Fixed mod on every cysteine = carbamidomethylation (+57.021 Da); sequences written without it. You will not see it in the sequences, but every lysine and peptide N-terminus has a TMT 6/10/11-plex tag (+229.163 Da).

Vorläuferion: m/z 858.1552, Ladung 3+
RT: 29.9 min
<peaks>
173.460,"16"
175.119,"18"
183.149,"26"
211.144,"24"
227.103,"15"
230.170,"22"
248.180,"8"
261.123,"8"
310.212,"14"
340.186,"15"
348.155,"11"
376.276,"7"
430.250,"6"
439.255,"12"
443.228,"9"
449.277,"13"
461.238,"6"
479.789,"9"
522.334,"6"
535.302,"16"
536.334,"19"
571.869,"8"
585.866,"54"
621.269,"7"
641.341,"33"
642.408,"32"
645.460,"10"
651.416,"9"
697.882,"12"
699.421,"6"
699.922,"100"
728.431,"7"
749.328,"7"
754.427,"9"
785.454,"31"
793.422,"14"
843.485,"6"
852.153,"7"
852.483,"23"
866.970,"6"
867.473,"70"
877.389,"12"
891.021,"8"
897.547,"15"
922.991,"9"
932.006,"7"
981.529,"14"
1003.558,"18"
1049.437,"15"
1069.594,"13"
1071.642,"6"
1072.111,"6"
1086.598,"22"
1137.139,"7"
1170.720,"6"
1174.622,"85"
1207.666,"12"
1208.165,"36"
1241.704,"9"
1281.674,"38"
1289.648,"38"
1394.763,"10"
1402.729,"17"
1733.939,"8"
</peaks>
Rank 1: AENGKLVIN[+0.9840]GNPITIFQER
Posterior probability: 0.99
Runners-up: -
Matched intensity: 49%
Backbone bonds with an ion: 10 of 18
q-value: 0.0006
Protein: Glyceraldehyde-3-phosphate dehydrogenase (GAPDH, P04406)
Labelled peaks:
* 175.119 = y1
* 793.422 = y6
* 1003.558 = y8
* 1174.622 = y10
* 1289.648 = y11
* 1402.729 = y12
* 1072.111 = y17++
* 430.250 = b2
* 479.789 = b5++
* 536.334 = b6++
* 1170.720 = b7
* 585.866 = b7++
* 642.408 = b8++
* 699.922 = b9++
* 728.431 = b10++
* 785.454 = b11++
* 852.153 = p-H2O+++
* 852.483 = p-NH3+++
* 183.149 = internal PI-CO
* 211.144 = internal PI
* 230.170 = intact tag

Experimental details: This one is from Homo sapiens. Recorded for this sample: material: sperm from semen; clinical group: normal. Proteins were cut into peptides with trypsin. Fragment spectra were generated by HCD and measured on Orbitrap Fusion.